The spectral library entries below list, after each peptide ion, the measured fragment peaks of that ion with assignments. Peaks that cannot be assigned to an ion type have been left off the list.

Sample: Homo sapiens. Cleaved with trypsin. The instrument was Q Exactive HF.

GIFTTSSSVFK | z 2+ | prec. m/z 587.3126
143.119,100.0 a2
147.113,29.0 y1
171.114,28.4 b2
294.183,29.2 y2
567.321,9.4 y5
654.358,24.4 y6
755.403,36.3 y7
856.457,27.2 y8
1003.512,28.2 y9
Conf.: near certain, 99%

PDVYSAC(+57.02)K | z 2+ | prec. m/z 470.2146
147.113,17.5 y1
185.091,43.0 a2
187.107,4.4 int DV-CO
213.087,100.0 b2
215.101,5.2 int DV
232.073,5.1 int AC(+57.02)
233.094,4.0 int YS-H2O
235.143,3.9 int VY-CO
251.103,3.3 int YS
263.140,3.1 int VY
284.164,3.1 a3
289.132,8.3 y2-H2O
290.118,4.6 y2-NH3
307.142,56.4 y2
312.155,19.9 b3
319.105,3.9 int SAC(+57.02)
378.182,26.2 y3
447.193,4.7 y4-H2O
465.210,37.9 y4
475.222,2.9 b4
628.279,35.4 y5
727.349,22.7 y6
842.369,29.5 y7
Conf.: near certain, 99%